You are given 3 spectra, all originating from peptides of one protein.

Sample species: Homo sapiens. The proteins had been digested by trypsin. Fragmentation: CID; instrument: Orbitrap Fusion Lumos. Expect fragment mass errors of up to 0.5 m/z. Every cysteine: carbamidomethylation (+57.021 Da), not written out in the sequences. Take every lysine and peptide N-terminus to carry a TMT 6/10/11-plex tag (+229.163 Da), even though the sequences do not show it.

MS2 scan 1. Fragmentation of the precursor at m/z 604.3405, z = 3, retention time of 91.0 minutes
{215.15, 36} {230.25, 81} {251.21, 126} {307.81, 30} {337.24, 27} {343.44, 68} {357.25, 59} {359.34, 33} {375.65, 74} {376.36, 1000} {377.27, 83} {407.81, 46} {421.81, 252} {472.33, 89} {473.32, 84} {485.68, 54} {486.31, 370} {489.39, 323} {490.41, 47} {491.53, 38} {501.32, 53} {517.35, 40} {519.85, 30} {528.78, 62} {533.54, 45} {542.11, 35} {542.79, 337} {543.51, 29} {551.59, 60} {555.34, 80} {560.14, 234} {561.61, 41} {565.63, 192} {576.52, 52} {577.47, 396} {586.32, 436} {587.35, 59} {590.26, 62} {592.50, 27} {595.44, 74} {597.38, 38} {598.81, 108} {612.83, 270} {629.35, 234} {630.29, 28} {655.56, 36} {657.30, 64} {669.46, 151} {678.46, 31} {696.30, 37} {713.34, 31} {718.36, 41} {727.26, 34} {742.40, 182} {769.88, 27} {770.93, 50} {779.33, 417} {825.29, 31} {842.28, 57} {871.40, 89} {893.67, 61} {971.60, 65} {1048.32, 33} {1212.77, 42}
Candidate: RDIVEELS[+79.9663]ALK
Reliability: 99%
Other possibilities: none
Peak labels: [(376.36, "y1"), (489.39, "y2"), (560.14, "y3"), (501.32, "b2"), (251.21, "b2 2+"), (307.81, "b3 2+"), (421.81, "b5 2+"), (971.60, "b6"), (486.31, "b6 2+"), (542.79, "b7 2+"), (718.36, "b10 2+"), (359.34, "y1-NH3"), (472.33, "y2-NH3"), (629.35, "y4-H3PO4"), (742.40, "y5-H3PO4"), (1212.77, "y9-H3PO4"), (597.38, "b3-NH3"), (577.47, "b8-H3PO4 2+"), (612.83, "b9-H3PO4 2+"), (669.46, "b10-H3PO4 2+"), (586.32, "a3"), (377.27, "y1 isotope"), (490.41, "y2 isotope"), (630.29, "y4-H3PO4 isotope")]

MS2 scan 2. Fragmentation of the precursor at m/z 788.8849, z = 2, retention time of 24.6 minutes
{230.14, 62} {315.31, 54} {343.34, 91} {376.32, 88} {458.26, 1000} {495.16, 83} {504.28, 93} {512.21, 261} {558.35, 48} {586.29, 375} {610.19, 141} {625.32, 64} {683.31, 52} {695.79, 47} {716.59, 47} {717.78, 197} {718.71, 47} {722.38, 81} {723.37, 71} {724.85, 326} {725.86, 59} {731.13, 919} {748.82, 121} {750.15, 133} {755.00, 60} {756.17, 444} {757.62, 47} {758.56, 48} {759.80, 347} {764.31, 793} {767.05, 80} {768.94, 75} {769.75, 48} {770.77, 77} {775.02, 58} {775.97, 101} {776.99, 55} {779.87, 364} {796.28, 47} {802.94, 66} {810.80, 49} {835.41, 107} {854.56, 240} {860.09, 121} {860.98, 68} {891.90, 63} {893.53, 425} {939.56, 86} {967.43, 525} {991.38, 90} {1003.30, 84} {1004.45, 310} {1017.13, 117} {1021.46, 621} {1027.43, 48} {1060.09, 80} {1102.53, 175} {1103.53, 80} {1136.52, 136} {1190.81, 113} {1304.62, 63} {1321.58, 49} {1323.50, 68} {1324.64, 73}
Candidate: LDQPGNLPGS[+79.9663]NR
Reliability: 99%
Other possibilities: none
Peak labels: [(610.19, "y5"), (991.38, "y9"), (343.34, "b1"), (458.26, "b2"), (586.29, "b3"), (683.31, "b4"), (854.56, "b6"), (967.43, "b7"), (495.16, "y4-H2O"), (512.21, "y5-H3PO4"), (625.32, "y6-H3PO4"), (796.28, "y8-H3PO4"), (893.53, "y9-H3PO4"), (1021.46, "y10-H3PO4"), (1136.52, "y11-H3PO4"), (722.38, "b5-H2O"), (1304.62, "b11-H3PO4"), (315.31, "a1"), (558.35, "a3"), (779.87, "precursor-H2O 2+")]

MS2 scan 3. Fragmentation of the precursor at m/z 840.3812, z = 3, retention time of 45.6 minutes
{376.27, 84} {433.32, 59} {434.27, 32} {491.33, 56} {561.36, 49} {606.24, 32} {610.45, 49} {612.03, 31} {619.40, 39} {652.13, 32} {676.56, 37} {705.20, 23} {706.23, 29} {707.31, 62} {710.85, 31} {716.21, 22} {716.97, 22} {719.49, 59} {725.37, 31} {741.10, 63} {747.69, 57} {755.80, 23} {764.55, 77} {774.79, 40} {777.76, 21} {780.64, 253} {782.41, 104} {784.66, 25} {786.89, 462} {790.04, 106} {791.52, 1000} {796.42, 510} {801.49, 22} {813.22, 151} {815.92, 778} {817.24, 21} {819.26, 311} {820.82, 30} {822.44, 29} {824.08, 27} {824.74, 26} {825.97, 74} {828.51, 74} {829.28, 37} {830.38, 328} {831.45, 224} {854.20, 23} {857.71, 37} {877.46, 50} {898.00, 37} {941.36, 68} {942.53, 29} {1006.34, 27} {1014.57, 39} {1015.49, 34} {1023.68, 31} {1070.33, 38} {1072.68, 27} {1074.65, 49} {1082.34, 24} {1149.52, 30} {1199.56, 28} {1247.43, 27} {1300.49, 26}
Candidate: ELFQT[+79.9663]PGHTEESM[+15.9949]TDDK
Reliability: 99%
Other possibilities: none
Peak labels: [(376.27, "y1"), (491.33, "y2"), (606.24, "y3"), (707.31, "y4"), (941.36, "y6"), (1199.56, "y8"), (1300.49, "y9"), (796.42, "y12 2+"), (619.40, "b3"), (610.45, "b8 2+"), (725.37, "b10 2+"), (790.04, "b11 2+"), (830.38, "b5-H3PO4"), (561.36, "b8-H3PO4 2+"), (612.03, "b9-H3PO4 2+"), (676.56, "b10-H3PO4 2+"), (741.10, "b11-H3PO4 2+"), (784.66, "b12-H3PO4 2+"), (1023.68, "b16-H3PO4 2+"), (831.45, "b5-H3PO4 isotope"), (942.53, "y6 isotope")]

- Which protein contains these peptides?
  Proliferation marker protein Ki-67 (MKI67, P46013).